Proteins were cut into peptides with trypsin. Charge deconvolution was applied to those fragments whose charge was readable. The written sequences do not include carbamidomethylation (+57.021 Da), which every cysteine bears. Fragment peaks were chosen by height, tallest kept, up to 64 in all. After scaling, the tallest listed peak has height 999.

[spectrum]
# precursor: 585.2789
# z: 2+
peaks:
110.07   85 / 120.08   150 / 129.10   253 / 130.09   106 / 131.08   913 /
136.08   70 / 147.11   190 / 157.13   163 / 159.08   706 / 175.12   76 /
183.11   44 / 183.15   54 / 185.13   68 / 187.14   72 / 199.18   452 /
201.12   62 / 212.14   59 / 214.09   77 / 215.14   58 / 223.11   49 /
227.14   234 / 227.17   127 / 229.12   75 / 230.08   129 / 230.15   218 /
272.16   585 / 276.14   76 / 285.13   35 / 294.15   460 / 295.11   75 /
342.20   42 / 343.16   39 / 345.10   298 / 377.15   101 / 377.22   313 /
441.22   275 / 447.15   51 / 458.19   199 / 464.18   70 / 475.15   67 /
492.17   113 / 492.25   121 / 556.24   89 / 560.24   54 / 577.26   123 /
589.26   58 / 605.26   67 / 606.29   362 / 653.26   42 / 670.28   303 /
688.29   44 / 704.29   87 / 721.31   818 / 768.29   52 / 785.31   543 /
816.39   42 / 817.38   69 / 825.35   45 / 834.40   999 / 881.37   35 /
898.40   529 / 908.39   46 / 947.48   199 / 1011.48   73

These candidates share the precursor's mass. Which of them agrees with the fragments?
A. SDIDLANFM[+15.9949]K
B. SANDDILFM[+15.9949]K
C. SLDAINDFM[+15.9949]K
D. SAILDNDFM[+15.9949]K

D, peptide SAILDNDFM[+15.9949]K. Matched ions (b and y): 3 for A, 5 for B, 6 for C and 10 for D.

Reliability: secure, 99%
Labelled peaks:
* 147.11 = y1
* 294.15 = y2
* 441.22 = y3
* 556.24 = y4
* 670.28 = y5
* 785.31 = y6
* 898.40 = y7
* 1011.48 = y8
* 159.08 = b2
* 272.16 = b3
* 129.10 = y1-H2O
* 130.09 = y1-NH3
* 230.15 = y2-CH4SO
* 276.14 = y2-H2O
* 377.22 = y3-CH4SO
* 492.25 = y4-CH4SO
* 606.29 = y5-CH4SO
* 653.26 = y5-NH3
* 721.31 = y6-CH4SO
* 768.29 = y6-NH3
* 834.40 = y7-CH4SO
* 881.37 = y7-NH3
* 947.48 = y8-CH4SO
* 131.08 = a2
* 157.13 = internal AI-CO
* 185.13 = internal AI
* 199.18 = internal IL-CO
* 201.12 = internal LD-CO
* 227.17 = internal IL
* 229.12 = internal LD
* 230.08 = internal DN
* 295.11 = internal FM[+15.9949]
* 342.20 = internal ILD
* 343.16 = internal LDN
* 345.10 = internal DND
* 377.15 = internal NDF
* 458.19 = internal LDND
* 492.17 = internal DNDF
* 120.08 = imm F